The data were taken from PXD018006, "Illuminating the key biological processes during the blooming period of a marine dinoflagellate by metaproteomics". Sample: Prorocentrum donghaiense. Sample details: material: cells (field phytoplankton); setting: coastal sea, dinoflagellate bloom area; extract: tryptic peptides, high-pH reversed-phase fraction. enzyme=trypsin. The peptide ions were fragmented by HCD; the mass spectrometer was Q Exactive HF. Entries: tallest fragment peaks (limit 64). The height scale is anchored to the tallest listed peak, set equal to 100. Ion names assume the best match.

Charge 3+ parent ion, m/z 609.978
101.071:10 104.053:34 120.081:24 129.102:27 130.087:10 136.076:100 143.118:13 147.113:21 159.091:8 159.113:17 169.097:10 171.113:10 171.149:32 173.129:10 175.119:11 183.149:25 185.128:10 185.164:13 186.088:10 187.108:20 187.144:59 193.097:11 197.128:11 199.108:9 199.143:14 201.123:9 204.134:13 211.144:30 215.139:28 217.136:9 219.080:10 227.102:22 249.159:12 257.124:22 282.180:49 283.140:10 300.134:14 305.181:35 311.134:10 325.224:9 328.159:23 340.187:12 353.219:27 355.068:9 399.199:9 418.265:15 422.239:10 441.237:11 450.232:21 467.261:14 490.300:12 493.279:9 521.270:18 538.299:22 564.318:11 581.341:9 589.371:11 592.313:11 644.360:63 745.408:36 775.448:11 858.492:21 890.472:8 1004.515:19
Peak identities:
- y1 +K, 147.113
- y2 +G, 204.134
- y3 +T, 305.181
- y4 +I, 418.265
- y6 +PE, 644.360
- y7 +T, 745.408
- y8 +I, 858.492
- b2 +VS, 187.108
- y1-H2O, 129.102
- y1-NH3, 130.087
- y4-NH3(2+), 201.123
- b2-H2O, 169.097
- b3-H2O, 300.134
- a2, 159.113
- internal PEI, 340.187
- internal ITPE, 441.237
- imm M, 104.053
- imm Y, 136.076
Likeliest peptide: VSMLATM[Oxidation]GYITPEITGK (prob. 55%); or VSMLATM[Oxidation]GYITPELTGK (prob. 40%)
These differ only by I and L, which have the same mass.
Neutral mass: 1826.912 Da